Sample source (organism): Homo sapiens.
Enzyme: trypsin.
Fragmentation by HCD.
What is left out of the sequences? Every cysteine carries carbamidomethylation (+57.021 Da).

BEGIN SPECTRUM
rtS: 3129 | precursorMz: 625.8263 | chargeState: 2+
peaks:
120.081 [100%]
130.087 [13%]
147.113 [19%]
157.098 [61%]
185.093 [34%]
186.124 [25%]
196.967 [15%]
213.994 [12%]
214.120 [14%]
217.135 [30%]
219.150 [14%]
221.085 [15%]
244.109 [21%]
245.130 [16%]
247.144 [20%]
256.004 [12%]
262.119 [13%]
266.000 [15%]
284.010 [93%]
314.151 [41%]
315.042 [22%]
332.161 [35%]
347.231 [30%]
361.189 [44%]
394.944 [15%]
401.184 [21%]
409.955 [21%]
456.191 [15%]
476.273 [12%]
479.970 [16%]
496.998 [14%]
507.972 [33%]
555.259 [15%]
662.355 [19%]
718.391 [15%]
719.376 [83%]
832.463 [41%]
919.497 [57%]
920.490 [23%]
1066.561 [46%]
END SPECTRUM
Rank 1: SPFSLGWQ[Deamidated]TVK [firm]
Chemical formula: C59H87N13O17; Calculated mass: 1249.6343 Da; Error: +3.0 ppm; Protein: Contactin-5 (CNTN5, O94779); Precursor neutral mass: 1249.638 Da
Labelled peaks: imm. F = 120.081, y1-17 = 130.087, y1 = 147.113, a2 = 157.098, b2 = 185.093, internal PF-28 = 217.135, internal GW = 244.109, internal PF = 245.130, b3-18 = 314.151, b3 = 332.161, y3 = 347.231, b4-18 = 401.184, y4 = 476.273, y5 = 662.355, y6 = 719.376, y7 = 832.463, y8 = 919.497, y9 = 1066.561